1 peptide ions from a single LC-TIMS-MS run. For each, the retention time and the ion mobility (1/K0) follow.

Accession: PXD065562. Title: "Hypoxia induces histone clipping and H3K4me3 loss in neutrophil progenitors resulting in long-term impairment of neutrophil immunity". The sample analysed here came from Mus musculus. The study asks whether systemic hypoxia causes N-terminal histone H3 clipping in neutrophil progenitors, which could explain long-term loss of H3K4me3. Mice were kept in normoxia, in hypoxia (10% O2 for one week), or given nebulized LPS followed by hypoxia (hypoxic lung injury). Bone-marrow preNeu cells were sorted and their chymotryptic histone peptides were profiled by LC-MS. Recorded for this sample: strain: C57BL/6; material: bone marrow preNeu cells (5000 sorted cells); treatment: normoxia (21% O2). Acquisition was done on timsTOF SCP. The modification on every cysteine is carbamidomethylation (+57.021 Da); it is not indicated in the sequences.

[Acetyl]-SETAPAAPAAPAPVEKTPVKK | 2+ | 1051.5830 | 15.2 min | 1.279